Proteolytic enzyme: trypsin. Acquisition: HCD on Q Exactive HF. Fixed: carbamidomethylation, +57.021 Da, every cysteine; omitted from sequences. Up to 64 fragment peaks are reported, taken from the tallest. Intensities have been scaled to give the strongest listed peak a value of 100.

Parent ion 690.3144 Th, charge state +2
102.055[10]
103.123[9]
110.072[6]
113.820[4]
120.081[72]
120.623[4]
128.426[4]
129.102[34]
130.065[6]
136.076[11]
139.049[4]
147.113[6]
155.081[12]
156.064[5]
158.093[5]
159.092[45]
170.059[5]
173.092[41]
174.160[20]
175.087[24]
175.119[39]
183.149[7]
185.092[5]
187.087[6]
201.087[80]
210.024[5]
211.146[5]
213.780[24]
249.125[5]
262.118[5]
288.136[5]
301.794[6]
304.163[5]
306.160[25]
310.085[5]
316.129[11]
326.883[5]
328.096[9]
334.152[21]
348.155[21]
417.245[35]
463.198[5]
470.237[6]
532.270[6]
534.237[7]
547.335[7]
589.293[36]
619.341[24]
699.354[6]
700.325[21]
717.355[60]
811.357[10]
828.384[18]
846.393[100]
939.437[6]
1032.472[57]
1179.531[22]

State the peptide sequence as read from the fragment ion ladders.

From precursor m/z 690.3144 and charge 2+, the neutral mass comes to 1378.614 Da.

Beginning at water plus a proton (19.018), read the y ions from the C-terminus:
y1 175.119: +156.101 = R
y2 304.163: +129.044 = E
y3 417.245: +113.082 = L/I
y4 532.270: +115.025 = D
y5 589.293: +57.023 = G
y6 717.355: +128.062 = Q
y7 846.393: +129.038 = E
y8 1032.472: +186.079 = W
y9 1179.531: +147.059 = F
MH+ minus the last y ion: 200.09 = a gap that could be A + E

The b series goes from the N-terminus, and its starting value is a proton (1.007):
b2 201.087: +200.080 = a gap that could be A + E
b3 348.155: +147.068 = F
b4 534.237: +186.082 = W

What the steps support is {200.080}FWEQGDLER; they leave the rest open. Any L could be I.

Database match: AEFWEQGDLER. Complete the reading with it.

- AE: calculated 200.080, observed 200.080
Its calculated mass is 1378.615 Da, and the precursor gives 1378.614.

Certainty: 99%
Labelled peaks:
| m/z | ion |
|---|---|
| 846.393 | y7 |
| 201.087 | b2 |
| 120.081 | immonium F |
| 717.355 | y6 |
| 1032.472 | y8 |
| 159.092 | immonium W |
| 173.092 | a2 |
| 175.119 | y1 |
| 589.293 | y5 |
| 417.245 | y3 |
| 306.160 | int FW-CO |
| 1179.531 | y9 |
| 334.152 | int FW |
| 348.155 | b3 |
| 700.325 | y6-NH3 |
| 828.384 | y7-H2O |
| 316.129 | int WE |
| 102.055 | immonium E |
| 534.237 | b4 |
| 532.270 | y4 |
| 304.163 | y2 |
| 288.136 | int WE-CO |
| 463.198 | int EFW |
| 158.093 | y1-NH3 |